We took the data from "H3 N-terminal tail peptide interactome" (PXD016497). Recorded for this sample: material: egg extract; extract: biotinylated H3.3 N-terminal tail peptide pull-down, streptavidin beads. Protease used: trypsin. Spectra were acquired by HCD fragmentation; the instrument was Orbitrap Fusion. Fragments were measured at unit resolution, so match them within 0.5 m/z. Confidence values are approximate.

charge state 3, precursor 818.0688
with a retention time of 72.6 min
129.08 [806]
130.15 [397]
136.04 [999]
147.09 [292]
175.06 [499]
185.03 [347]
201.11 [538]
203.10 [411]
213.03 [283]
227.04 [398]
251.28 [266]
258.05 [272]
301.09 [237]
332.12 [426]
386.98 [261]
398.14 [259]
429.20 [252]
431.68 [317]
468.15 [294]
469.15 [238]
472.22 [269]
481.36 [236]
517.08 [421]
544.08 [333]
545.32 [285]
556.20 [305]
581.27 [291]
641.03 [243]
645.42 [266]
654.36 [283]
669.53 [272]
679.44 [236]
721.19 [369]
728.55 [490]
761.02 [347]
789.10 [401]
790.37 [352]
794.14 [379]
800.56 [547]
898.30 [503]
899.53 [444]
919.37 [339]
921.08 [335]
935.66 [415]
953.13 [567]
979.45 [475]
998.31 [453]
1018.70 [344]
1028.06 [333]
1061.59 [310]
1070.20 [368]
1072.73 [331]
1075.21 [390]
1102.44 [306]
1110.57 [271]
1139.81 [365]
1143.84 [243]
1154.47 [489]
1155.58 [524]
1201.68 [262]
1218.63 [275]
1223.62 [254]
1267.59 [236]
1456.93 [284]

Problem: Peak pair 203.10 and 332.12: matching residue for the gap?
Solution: They sit 129.02 apart, and that matches glutamate (E) (residue mass 129.04).

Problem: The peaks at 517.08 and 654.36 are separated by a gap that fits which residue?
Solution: The residue matching the gap of 137.28 is histidine (H), residue mass 137.06.

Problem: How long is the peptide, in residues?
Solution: Length: 23 residues.

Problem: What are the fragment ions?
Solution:
mz,ion
175.06,y1 +R
517.08,y4 +TLQ
654.36,y5 +H
1154.47,y10
1267.59,y11 +I
728.55,y13²⁺ +TS
979.45,y19²⁺
203.10,b2 +MA
332.12,b3 +E
1139.81,b22²⁺
398.14,y3-H2O
185.03,b2-H2O
898.30,y7 or b9
136.04,immonium Y

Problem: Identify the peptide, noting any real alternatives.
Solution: {"MAEYSSTAGVTSINAALMHTLQR": "99%"}